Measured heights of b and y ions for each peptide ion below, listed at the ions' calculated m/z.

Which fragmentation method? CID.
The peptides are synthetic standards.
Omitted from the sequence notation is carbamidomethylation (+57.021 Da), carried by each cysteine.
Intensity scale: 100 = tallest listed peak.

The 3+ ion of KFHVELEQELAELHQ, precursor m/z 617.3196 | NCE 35
276.1707 = 2% <b2>, 284.1353 = 11% <y2>, 321.1739 = 1% <b5(2+)>, 355.6952 = 6% <y6(2+)>, 377.7159 = 5% <b6(2+)>,
397.2194 = 21% <y3>, 413.2296 = 7% <b3>, 420.2165 = 2% <y7(2+)>, 442.2372 = 18% <b7(2+)>, 484.2458 = 7% <y8(2+)>,
506.2665 = 29% <b8(2+)>, 512.2980 = 11% <b4>, 526.2620 = 42% <y4>, 548.7671 = 4% <y9(2+)>, 570.7878 = 62% <b9(2+)>,
597.2991 = 100% <y5>, 605.3091 = 10% <y10(2+)>, 627.3299 = 26% <b10(2+)>, 641.3406 = 9% <b5>, 662.8484 = 38% <b11(2+)>,
669.8304 = 3% <y11(2+)>, 710.3832 = 49% <y6>, 719.3646 = 6% <y12(2+)>, 727.3698 = 35% <b12(2+)>, 754.4246 = 13% <b6>,
783.9117 = 26% <b13(2+)>, 787.8941 = 6% <y13(2+)>, 839.4258 = 28% <y7>, 852.4412 = 45% <b14(2+)>, 861.4283 = 3% <y14(2+)>,
883.4672 = 18% <b7>, 967.4843 = 6% <y8>, 1011.5258 = 6% <b8>, 1096.5270 = 1% <y9>, 1140.5684 = 7% <b9>

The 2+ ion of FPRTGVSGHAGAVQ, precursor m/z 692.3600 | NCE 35
246.1448 = 2% <y2>, 401.2296 = 2% <b3>, 445.2405 = 2% <y5>, 470.2434 = 4% <b9(2+)>, 492.2489 = 3% <y11(2+)>,
505.7620 = 8% <b10(2+)>, 534.2727 = 15% <b11(2+)>, 570.2994 = 75% <y12(2+)>, 582.2994 = 2% <y6>, 619.3254 = 100% <b13(2+)>,
639.3209 = 4% <y7>, 658.3671 = 5% <b6>, 726.3529 = 3% <y8>, 745.3992 = 1% <b7>, 802.4206 = 2% <b8>,
939.4796 = 13% <b9>, 983.4905 = 3% <y11>, 1010.5167 = 8% <b10>, 1067.5381 = 2% <b11>, 1138.5752 = 5% <b12>,
1139.5916 = 2% <y12>, 1236.6444 = 1% <y13>, 1237.6437 = 4% <b13>

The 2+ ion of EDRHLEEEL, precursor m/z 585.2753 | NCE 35
261.1445 = 3% <y2>, 326.1641 = 1% <b5(2+)>, 385.1900 = 1% <y6(2+)>, 390.1871 = 6% <y3>, 401.1779 = 1% <b3>,
455.2067 = 17% <b7(2+)>, 463.2405 = 12% <y7(2+)>, 519.2297 = 5% <y4>, 519.7280 = 100% <b8(2+)>, 520.7540 = 16% <y8(2+)>,
538.2368 = 8% <b4>, 632.3137 = 3% <y5>, 651.3209 = 20% <b5>, 769.3727 = 5% <y6>, 780.3635 = 16% <b6>,
909.4061 = 10% <b7>, 1038.4487 = 2% <b8>

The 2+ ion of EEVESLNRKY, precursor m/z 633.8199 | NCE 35
182.0812 = 3% <y1>, 259.0925 = 23% <b2>, 310.1761 = 10% <y2>, 358.1609 = 7% <b3>, 390.7218 = 20% <y6(2+)>,
455.2431 = 18% <y7(2+)>, 466.2773 = 13% <y3>, 479.2354 = 1% <b8(2+)>, 487.2035 = 10% <b4>, 504.7773 = 100% <y8(2+)>,
543.2829 = 41% <b9(2+)>, 569.2986 = 22% <y9(2+)>, 574.2355 = 4% <b5>, 580.3202 = 44% <y4>, 687.3196 = 2% <b6>,
693.4042 = 29% <y5>, 780.4363 = 86% <y6>, 909.4789 = 54% <y7>, 957.4636 = 17% <b8>, 1008.5472 = 19% <y8>,
1085.5586 = 4% <b9>

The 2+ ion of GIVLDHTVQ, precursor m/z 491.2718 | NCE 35
147.0764 = 13% <y1>, 171.1128 = 7% <b2>, 246.1448 = 4% <y2>, 270.1812 = 18% <b3>, 347.1925 = 2% <y3>,
356.6848 = 3% <y6(2+)>, 368.7030 = 3% <b7(2+)>, 383.2653 = 10% <b4>, 406.2191 = 34% <y7(2+)>, 418.2372 = 13% <b8(2+)>,
462.7611 = 34% <y8(2+)>, 484.2514 = 6% <y4>, 498.2922 = 1% <b5>, 599.2784 = 25% <y5>, 635.3511 = 5% <b6>,
712.3624 = 43% <y6>, 736.3988 = 7% <b7>, 811.4308 = 34% <y7>, 835.4672 = 100% <b8>

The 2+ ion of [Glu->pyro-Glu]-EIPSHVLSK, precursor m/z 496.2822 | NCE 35
234.1448 = 5% <y2>, 292.1818 = 2% <y5(2+)>, 347.2289 = 6% <y3>, 384.2242 = 100% <y7(2+)>, 446.2973 = 7% <y4>,
546.2671 = 4% <b5>, 583.3562 = 6% <y5>, 645.3355 = 6% <b6>, 670.3882 = 8% <y6>, 758.4196 = 7% <b7>,
767.4410 = 8% <y7>, 845.4516 = 3% <b8>